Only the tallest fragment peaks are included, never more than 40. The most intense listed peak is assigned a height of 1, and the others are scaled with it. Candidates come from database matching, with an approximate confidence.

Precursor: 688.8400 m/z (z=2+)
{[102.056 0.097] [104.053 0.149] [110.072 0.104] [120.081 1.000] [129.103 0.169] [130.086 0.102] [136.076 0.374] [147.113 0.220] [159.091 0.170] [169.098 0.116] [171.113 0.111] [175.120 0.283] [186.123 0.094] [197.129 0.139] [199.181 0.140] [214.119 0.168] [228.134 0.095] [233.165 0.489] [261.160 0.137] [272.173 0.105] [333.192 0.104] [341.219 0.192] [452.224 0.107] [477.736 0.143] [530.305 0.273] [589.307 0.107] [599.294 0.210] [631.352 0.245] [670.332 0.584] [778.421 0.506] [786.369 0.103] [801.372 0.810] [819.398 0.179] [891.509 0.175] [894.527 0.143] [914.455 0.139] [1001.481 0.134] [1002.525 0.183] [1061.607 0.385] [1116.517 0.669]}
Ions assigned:
- imm(F), 120.081
- y6, 801.372
- y9, 1116.517
- y5, 670.332
- a2, 233.165
- imm(Y), 136.076
- y1, 175.120
- y4, 599.294
- imm(M), 104.053
- y7, 914.455
- b2, 261.160
- y8, 1001.481
- y3, 452.224
Proposed sequence: LFDSLMAFYNR (99%)
Modified residues: none
Formula: C64H93N15O17S
Theoretical neutral mass: 1375.6595 Da
Share of listed intensity explained: 53%
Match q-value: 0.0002
Neutral mass: 1375.665 Da

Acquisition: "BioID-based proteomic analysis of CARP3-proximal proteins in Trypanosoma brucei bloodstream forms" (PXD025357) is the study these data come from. Source species: Trypanosoma brucei. Conditions of this sample: material: cells; time: bloodstream form. Digest: trypsin. The measurements were made on Q Exactive. Fragments with a clear isotope pattern were recalculated as singly charged ions.